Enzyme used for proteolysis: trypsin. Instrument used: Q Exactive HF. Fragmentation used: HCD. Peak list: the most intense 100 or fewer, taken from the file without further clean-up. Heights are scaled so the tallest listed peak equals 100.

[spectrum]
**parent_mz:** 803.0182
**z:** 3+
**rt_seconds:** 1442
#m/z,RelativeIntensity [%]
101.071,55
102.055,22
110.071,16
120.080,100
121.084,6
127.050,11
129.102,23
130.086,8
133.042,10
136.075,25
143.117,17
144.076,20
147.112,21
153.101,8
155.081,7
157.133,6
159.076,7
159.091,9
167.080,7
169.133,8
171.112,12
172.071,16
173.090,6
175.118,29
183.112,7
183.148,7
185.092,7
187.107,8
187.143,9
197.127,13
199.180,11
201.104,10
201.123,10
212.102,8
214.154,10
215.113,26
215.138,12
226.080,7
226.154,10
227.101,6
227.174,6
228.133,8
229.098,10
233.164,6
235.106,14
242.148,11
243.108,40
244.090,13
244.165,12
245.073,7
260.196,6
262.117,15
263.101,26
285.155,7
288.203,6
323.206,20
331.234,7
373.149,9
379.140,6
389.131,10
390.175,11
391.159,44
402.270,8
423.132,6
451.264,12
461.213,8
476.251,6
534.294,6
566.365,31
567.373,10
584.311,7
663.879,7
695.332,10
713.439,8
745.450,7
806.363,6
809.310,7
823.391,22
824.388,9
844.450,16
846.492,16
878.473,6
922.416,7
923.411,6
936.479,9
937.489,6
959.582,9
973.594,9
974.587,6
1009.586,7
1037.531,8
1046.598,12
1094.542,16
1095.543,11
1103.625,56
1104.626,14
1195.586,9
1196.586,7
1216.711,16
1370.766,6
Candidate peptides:
1. [+57.0215]-NAFAC[+57.0215]FDEEATGTIQEDYLR (highly likely, 90%)
Formula: C103H151N27O38S
Calculated monoisotopic mass: 2406.0434 Da
Cleavages seen: 12 of 19
Neutral mass: 2406.033 Da
Fragment matches: 120.08 immonium F, 101.07 immonium Q, 243.11 b_2+, 175.12 y_1+, 215.11 a_2+, 136.08 immonium Y, 823.39 y_6+, 102.06 immonium E, 144.08 a_1+, 1094.54 y_9+, 172.07 b_1+, 451.26 y_3+, 1095.54 y_9+ iso1, 390.18 b_3+, 695.33 y_5+, 133.04 immonium C(cam), 1195.59 y_10+, 373.15 b_3-NH3+, 824.39 y_6+ iso1, 936.48 y_7+, 461.21 b_4+, 226.08 b_2-NH3+, 1196.59 y_10+ iso1, 937.49 y_7+ iso1, 121.08 immonium F iso1, 379.14 int(FAC[+57.0215]), 423.13 int(C[+57.0215]FD), 288.20 y_2+, 806.36 y_6-NH3+